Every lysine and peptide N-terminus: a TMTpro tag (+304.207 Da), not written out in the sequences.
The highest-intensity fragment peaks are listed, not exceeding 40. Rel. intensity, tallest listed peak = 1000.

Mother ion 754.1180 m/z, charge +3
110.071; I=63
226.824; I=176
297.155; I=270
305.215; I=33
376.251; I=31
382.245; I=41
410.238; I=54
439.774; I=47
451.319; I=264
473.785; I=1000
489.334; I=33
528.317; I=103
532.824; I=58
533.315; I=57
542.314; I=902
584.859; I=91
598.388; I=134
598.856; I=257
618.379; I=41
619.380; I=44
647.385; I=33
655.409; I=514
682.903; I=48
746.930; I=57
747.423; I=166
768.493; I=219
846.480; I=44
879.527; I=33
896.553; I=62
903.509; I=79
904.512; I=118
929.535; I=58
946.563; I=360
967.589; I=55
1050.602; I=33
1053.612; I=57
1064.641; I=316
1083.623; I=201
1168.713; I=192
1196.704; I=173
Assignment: RGTVIDHIPAQIGFK (0.99)
Modifications: only the fixed ones
Molecular formula: C91[13C]14H172N24[15N]4O26
Theoretical neutral mass: 2259.3349 Da
Precursor mass error: -1.2 ppm
Intensity explained: 83%
Stretches of unproven order: R1-T3, V4-D6
Ions assigned:
110.071; I=63 (H immonium)
226.824; I=176 (?)
297.155; I=270 (internal PAQ)
305.215; I=33 (cleaved tag)
376.251; I=31 (?)
382.245; I=41 (?)
410.238; I=54 (internal IPAQ)
439.774; I=47 (?)
451.319; I=264 (y1)
473.785; I=1000 (b6 2+)
489.334; I=33 (?)
528.317; I=103 (?)
532.824; I=58 (y7 2+)
533.315; I=57 (?)
542.314; I=902 (b7 2+)
584.859; I=91 (?)
598.388; I=134 (y2)
598.856; I=257 (b8 2+)
618.379; I=41 (?)
619.380; I=44 (b3)
647.385; I=33 (b9 2+)
655.409; I=514 (y3)
682.903; I=48 (b10 2+)
746.930; I=57 (b11 2+)
747.423; I=166 (?)
768.493; I=219 (y4)
846.480; I=44 (?)
879.527; I=33 (y5-NH3)
896.553; I=62 (y5)
903.509; I=79 (?)
904.512; I=118 (?)
929.535; I=58 (b6-NH3)
946.563; I=360 (b6)
967.589; I=55 (y6)
1050.602; I=33 (?)
1053.612; I=57 (?)
1064.641; I=316 (y7)
1083.623; I=201 (b7)
1168.713; I=192 (a8)
1196.704; I=173 (b8)

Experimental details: The protein sample was treated with trypsin for digestion. Acquisition instrument: Orbitrap Fusion Lumos.